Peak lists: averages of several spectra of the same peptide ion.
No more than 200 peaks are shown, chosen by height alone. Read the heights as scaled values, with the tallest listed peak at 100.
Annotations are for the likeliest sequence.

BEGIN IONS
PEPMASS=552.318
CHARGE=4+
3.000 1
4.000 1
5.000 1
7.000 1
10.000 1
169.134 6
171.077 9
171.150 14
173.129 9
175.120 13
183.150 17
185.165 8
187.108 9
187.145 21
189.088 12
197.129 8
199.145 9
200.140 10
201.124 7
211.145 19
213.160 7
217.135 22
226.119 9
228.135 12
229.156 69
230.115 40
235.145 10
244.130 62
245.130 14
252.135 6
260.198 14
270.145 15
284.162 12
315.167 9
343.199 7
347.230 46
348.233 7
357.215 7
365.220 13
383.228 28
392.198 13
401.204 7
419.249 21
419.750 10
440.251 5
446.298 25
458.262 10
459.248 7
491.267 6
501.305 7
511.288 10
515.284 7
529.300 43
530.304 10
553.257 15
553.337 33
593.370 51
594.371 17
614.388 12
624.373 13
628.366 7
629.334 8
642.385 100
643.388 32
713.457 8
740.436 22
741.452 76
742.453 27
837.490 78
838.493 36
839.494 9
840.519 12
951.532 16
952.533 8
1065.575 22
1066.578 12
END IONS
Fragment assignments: 260.198 [y(2)] | 347.230 [y(3)] | 446.298 [y(4)] | 593.370 [y(5)] | 740.436 [y(6)] | 837.490 [y(7)] | 419.249 [y(7)++] | 951.532 [y(8)] | 1065.575 [y(9)] | 244.130 [b(2)] | 458.262 [b(4)] | 529.300 [b(5)] | 642.385 [b(6)] | 741.452 [b(7)] | 840.519 [b(8)] | 628.366 [b(12)++] | 226.119 [b(2)-H2O] | 440.251 [b(4)-H2O] | 511.288 [b(5)-H2O] | 624.373 [b(6)-H2O] | 501.305 [a(5)] | 614.388 [a(6)] | 713.457 [a(7)] | 171.077 [internal-ST-H2O] | 171.150 [internal-VV-CO] | 173.129 [internal-SL-CO] | 185.165 [internal-LV-CO] | 187.108 [internal-VS] | 189.088 [internal-ST] | 199.145 [internal-VV] | 200.140 [internal-LN-CO] | 201.124 [internal-SL] | 213.160 [internal-LV] | 217.135 [internal-PF-CO] | 228.135 [internal-LN] | 245.130 [internal-PF] | 392.198 [internal-PFF] | 401.204 [internal-DTIA] | 491.267 [internal-PFFV] | 348.233 [y(3) 13C] | 419.750 [y(7)++ 13C] | 530.304 [b(5) 13C] | 594.371 [y(5) 13C] | 643.388 [b(6) 13C] | 742.453 [b(7) 13C] | 838.493 [y(7) 13C] | 839.494 [y(7) 13C2] | 952.533 [y(8) 13C] | 1066.578 [y(9) 13C]
ID: KDTIALVVSTLNNPFFVSLK
Estimated confidence: near certain, 99%
Mods: none; Theoretical neutral mass: 2205.2409 Da; Bonds covered: 14 of 19; Species: Escherichia coli

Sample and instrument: The origin of the sample is Escherichia coli. Frag. method: HCD.